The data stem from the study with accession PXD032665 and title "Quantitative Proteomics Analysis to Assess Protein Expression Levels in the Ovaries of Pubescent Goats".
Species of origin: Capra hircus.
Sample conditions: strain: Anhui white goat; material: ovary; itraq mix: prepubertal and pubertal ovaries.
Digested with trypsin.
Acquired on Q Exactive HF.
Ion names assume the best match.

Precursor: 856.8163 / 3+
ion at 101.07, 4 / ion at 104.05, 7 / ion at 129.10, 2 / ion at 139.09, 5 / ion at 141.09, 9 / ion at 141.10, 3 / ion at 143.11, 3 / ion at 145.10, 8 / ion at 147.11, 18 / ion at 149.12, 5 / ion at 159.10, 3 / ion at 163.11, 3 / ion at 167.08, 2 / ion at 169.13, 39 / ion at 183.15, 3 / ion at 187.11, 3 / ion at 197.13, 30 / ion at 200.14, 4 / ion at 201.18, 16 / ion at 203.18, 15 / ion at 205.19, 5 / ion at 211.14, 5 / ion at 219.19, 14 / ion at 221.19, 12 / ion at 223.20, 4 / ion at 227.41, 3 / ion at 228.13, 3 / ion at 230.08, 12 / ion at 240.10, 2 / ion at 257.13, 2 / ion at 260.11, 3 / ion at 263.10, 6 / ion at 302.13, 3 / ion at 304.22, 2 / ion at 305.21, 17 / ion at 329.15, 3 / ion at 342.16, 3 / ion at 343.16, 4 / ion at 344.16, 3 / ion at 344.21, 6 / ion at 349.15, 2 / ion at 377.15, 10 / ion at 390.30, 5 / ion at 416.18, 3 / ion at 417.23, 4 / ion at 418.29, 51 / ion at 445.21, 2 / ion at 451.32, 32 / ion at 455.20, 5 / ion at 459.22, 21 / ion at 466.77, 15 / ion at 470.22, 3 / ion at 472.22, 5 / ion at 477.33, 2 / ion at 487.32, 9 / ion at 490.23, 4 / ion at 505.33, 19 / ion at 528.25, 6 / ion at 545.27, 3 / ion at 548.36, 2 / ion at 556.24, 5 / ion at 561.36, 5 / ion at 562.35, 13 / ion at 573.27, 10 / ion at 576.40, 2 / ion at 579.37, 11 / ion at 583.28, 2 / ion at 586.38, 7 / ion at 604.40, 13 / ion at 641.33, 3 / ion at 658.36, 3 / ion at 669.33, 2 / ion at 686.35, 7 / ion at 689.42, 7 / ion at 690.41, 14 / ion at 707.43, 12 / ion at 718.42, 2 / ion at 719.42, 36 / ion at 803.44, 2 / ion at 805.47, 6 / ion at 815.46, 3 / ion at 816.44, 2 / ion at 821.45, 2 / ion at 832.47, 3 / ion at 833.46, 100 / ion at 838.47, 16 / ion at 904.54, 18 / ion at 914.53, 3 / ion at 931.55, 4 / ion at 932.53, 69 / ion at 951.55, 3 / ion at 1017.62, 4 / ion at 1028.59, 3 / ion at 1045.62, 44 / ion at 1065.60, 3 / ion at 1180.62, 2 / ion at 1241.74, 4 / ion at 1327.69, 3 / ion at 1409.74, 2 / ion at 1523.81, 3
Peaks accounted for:
451.32: y1 +K(itraq8)
579.37: y2 +Q
707.43: y3 +Q
838.47: y4 +M
951.55: y5 +L
1065.60: y6 +N
1180.62: y7 +D
1327.69: y8 +F
1523.81: y10 +PV
418.29: b1 +(itraq8)-I
505.33: b2 +S
604.40: b3 +V
719.42: b4 +N(deam)
833.46: b5 +N
932.53: b6 +V
1045.62: b7 +L
1241.74: b9 +PV
561.36: y2-H2O
562.35: y2-NH3
689.42: y3-H2O
690.41: y3-NH3
821.45: y4-NH3
1409.74: y9-NH3
487.32: b2-H2O
586.38: b3-H2O
815.46: b5-H2O
816.44: b5-NH3
914.53: b6-H2O
1028.59: b7-NH3
390.30: a1
477.33: a2
576.40: a3
805.47: a5
904.54: a6
1017.62: a7
169.13: int PV-CO
183.15: int LP-CO
187.11: int SV
197.13: int PV
200.14: int NL-CO
211.14: int LP
228.13: int NL
230.08: int N(deam)N
257.13: int QQ
260.11: int MQ
263.10: int FD
302.13: int SVN(deam)
329.15: int VN(deam)N
343.16: int DNL
377.15: int FDN
416.18: int SVN(deam)N
459.22: int PVFD
490.23: int FDNL
573.27: int PVFDN
686.35: int PVFDNL
101.07: imm Q
104.05: imm M
305.21: intact tag
Possible peptides:
  (itraq8)-ISVN(deam)NVLPVFDNLMQQK(itraq8) (98%)
Calculated mass: 2567.4243 Da
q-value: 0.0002
Residues the ladder does not order: P8-V9